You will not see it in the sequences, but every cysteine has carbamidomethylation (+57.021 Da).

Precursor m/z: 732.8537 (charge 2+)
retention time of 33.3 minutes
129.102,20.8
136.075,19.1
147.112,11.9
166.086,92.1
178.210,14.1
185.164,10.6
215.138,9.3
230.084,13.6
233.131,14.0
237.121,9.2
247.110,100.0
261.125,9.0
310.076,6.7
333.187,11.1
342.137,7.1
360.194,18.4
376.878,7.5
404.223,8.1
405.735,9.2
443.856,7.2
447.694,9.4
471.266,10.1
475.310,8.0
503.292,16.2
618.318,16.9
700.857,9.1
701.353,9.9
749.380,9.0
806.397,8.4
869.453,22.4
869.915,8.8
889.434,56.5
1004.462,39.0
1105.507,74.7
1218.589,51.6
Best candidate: VM(+15.99)ITDGVDDVAASR
Conf.: 99%
Monoisotopic mass: 1463.6926 Da
Precursor error: +0.2 ppm
Protein: Iron-sulfur-binding reductase (MSMEI_0673, I7FE09)
Protein positions: 714-727
Measured neutral mass: 1463.693 Da
Residues the ladder does not order: V1-M2, G6-D8, A12-R14
Annotation: 333.187 y3+; 404.223 y4+; 503.292 y5+; 618.318 y6+; 889.434 y9+; 1004.462 y10+; 1105.507 y11+; 1218.589 y12+; 247.110 b2+; 360.194 b3+; 215.138 internal IT; 233.131 internal M(+15.99)I-CO; 261.125 internal M(+15.99)I

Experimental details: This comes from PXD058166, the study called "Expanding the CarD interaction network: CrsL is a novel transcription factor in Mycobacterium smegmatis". The material is from Mycolicibacterium smegmatis. Anti-FLAG M2 resin immunoprecipitation from lysates, elution with 3x FLAG peptide, tryptic digestion; nanoLC on Acclaim PepMap100 50 cm column coupled to Orbitrap Fusion Lumos, label-free. Sample conditions: material: cells; genotype: ApeB-FLAG; treatment: anhydrotetracycline induction; dose: 10 ng/mL anhydrotetracycline; time: stationary phase (24 h); medium: Middlebrook 7H9 with 0.2% glycerol and 0.05% Tween 80; extract: anti-FLAG immunoprecipitation eluate. enzyme=trypsin. Instrument = Orbitrap Fusion Lumos; fragmentation = HCD.